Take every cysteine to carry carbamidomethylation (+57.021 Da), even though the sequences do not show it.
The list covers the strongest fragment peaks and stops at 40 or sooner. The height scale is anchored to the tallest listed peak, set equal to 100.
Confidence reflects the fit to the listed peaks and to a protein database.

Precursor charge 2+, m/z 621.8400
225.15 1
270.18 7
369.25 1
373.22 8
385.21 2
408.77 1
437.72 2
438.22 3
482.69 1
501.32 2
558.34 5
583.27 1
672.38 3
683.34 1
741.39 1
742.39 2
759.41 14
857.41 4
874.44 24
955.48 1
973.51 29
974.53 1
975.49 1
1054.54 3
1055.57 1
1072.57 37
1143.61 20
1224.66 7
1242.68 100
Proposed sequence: VAVVDSNGKPTR
Probability: 0.99
Alternatives: none
Modified residues: none | Bond coverage: 8 of 11 | Species: Caulobacter vibrioides | Precursor neutral mass: 1241.665 Da | Order taken from the database: G8-K9, P10-R12
Assigned peaks:
225.15 1 unassigned
270.18 7 b3
369.25 1 b4
373.22 8 y3
385.21 2 AVVD internal
408.77 1 unassigned
437.72 2 y8++
438.22 3 unassigned
482.69 1 unassigned
501.32 2 unassigned
558.34 5 y5
583.27 1 unassigned
672.38 3 y6
683.34 1 unassigned
741.39 1 y7-H2O
742.39 2 y7-NH3
759.41 14 y7
857.41 4 y8-NH3
874.44 24 y8
955.48 1 unassigned
973.51 29 y9
974.53 1 unassigned
975.49 1 unassigned
1054.54 3 unassigned
1055.57 1 unassigned
1072.57 37 y10
1143.61 20 y11
1224.66 7 unassigned
1242.68 100 parent

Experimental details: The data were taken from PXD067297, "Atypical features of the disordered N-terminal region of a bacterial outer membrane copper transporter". Sample species: Caulobacter vibrioides NA1000. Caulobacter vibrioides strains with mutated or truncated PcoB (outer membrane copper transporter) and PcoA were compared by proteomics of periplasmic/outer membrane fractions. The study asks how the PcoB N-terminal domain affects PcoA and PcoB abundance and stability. Recorded for this sample: strain: NA1000; medium: PYE. Proteolysis was carried out with trypsin. Measured on timsTOF Pro.